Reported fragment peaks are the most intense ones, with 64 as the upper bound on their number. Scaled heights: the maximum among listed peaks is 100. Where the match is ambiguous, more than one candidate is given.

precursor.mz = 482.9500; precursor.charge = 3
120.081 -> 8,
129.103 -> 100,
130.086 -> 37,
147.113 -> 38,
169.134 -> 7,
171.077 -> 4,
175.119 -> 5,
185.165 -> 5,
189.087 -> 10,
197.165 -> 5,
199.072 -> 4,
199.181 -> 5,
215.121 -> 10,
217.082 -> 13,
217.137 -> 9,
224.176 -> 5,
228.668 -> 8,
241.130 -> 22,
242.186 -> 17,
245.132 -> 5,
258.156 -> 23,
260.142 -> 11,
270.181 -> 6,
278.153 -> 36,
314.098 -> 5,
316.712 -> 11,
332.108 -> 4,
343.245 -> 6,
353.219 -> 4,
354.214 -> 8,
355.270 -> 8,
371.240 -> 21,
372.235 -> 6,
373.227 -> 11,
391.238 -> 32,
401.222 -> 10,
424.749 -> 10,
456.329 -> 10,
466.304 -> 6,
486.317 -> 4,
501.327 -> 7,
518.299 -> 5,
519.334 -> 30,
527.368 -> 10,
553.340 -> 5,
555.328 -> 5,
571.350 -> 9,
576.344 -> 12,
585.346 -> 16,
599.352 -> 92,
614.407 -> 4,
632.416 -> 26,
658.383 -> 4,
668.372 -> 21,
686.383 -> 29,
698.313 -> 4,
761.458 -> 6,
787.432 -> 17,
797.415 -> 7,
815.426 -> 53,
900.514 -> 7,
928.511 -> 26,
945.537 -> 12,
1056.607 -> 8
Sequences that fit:
  TRLLDSEIKIMK, probability 99%
Chemical formula: C63H115N17O19S | Calculated mass: 1445.8276 Da | Mass error: +0.4 ppm | Matched intensity: 82% | Cleavages seen: 9 of 11 | Protein match: 26S proteasome regulatory subunit 6A (PSMC3, P17980) | Residues: 45-56 | Taxon: Homo sapiens | Precursor neutral mass: 1445.828 Da | Order taken from the database: T1-R2, L4-D5
Ion assignments:
129.103 → y1-H2O
130.086 → y1-NH3
147.113 → y1
189.087 → internal SE-CO
199.072 → internal SE-H2O
217.082 → internal SE
217.137 → internal IM-CO
241.130 → b2-NH3
242.186 → internal IK
245.132 → internal IM
258.156 → b2
260.142 → y2-H2O
278.153 → y2
314.098 → internal DSE-H2O
316.712 → y5^2
332.108 → internal DSE
343.245 → a3
354.214 → b3-NH3
355.270 → internal IKI
371.240 → b3
373.227 → y3-H2O
391.238 → y3
424.749 → y7^2
519.334 → y4
576.344 → b10-H2O^2
585.346 → b10^2
599.352 → b5
632.416 → y5
668.372 → b6-H2O
686.383 → b6
761.458 → y6
787.432 → a7
797.415 → b7-H2O
815.426 → b7
900.514 → a8
928.511 → b8
1056.607 → b9

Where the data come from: Organism of origin: Homo sapiens. Proteolysis: trypsin. The fragments were produced by HCD.